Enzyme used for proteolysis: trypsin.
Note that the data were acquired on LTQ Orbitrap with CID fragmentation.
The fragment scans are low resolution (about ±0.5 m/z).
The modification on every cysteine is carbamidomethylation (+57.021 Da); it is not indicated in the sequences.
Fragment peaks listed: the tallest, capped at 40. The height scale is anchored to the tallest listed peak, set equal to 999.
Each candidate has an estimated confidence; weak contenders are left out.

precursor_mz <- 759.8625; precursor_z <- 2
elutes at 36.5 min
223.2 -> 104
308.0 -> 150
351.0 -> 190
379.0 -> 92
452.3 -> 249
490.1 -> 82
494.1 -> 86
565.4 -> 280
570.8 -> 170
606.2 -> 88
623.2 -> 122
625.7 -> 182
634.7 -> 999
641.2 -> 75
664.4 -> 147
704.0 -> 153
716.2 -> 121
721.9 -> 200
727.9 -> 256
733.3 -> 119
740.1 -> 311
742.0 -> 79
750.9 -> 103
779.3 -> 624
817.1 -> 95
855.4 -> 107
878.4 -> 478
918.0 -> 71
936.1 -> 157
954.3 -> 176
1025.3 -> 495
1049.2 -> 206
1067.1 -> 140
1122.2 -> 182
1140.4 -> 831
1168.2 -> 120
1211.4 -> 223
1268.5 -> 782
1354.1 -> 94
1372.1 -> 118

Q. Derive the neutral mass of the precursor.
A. With 1.00728 as the proton mass, (m/z − 1.00728) × 2 = 1517.710 Da.

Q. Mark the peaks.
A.
634.7,y12++
1140.4,y10
1268.5,y12
779.3,y7
1025.3,y9
878.4,y8
740.1,b7
565.4,y5
452.3,y4
1211.4,y11
1049.2,b10-H2O
351.0,y3
625.7,y12-H2O++
954.3,b9
570.8,y10++
936.1,b9-H2O
308.0,b3
664.4,y6
1067.1,b10
623.2,b6-H2O
716.2,y13++
1168.2,b11
855.4,b8
750.9,parent-H2O++
379.0,b4
606.2,y11++
494.1,b5
641.2,b6

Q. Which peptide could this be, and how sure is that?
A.
1. SYGADM(+15.99)VDVLTGFK, probability 99%

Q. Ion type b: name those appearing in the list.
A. b3, b4, b5, b6, b7, b8, b9, b10 and b11.

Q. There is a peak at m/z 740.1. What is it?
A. Identity of m/z 740.1: b7 - the first 7 residues (SYGADMV), charge 1+.